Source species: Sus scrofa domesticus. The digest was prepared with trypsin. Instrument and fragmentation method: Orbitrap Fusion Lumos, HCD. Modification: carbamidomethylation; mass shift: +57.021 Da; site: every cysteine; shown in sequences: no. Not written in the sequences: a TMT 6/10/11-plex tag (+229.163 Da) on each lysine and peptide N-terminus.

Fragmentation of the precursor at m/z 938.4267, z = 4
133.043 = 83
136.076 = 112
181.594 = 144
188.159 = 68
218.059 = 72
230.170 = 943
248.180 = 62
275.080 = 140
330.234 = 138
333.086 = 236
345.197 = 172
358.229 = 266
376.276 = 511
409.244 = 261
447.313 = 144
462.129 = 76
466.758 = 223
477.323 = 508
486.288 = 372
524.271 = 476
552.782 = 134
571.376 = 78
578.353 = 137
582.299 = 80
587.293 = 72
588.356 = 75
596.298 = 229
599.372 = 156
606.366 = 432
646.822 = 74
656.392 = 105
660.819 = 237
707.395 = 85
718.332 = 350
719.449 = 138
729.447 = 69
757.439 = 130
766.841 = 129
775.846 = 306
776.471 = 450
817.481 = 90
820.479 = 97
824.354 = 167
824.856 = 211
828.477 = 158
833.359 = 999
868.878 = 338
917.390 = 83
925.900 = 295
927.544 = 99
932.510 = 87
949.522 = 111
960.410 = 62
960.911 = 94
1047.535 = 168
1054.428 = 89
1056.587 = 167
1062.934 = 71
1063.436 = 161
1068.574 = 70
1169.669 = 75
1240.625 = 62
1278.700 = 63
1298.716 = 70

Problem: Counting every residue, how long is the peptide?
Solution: It has 27 residues.

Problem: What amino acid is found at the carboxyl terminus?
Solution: Lysine, K.

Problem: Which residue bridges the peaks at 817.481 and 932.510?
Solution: Gap: 115.029 | Match: aspartate (D) | Residue mass: 115.027

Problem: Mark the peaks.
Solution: 376.276 [y1 +K], 477.323 [y2 +T], 606.366 [y3 +E], 719.449 [y4 +L], 776.471 [y5 +G], 1068.574 [y7 +EY], 1240.625 [y9 +GD], 345.197 [b1 +D], 817.481 [b3 +KD], 409.244 [b3^2], 932.510 [b4 +D], 466.758 [b4^2], 1047.535 [b5 +D], 524.271 [b5^2], 552.782 [b6^2 +G], 596.298 [b7^2 +S], 660.819 [b8^2 +E], 718.332 [b9^2 +D], 775.846 [b10^2 +D], 833.359 [b11^2 +D], 868.878 [b12^2 +A], 925.900 [b13^2 +N], 1062.934 [b15^2 +CN], 588.356 [y3-18], 587.293 [b7-18^2], 766.841 [b10-18^2], 824.354 [b11-18^2], 917.390 [b13-17^2], 1054.428 [b15-17^2], 218.059 [internal CG], 275.080 [internal NC], 333.086 [internal CGD], 462.129 [internal CGDE], 133.043 [Imm-C(cam)], 136.076 [Imm-Y], 230.170 [intact tag], 824.856 [b11-18^2 M+1], 1063.436 [b15^2 M+1]

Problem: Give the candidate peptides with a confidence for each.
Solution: {"DKDDDGSEDDDANCNLICGDEYGLETK": 0.99}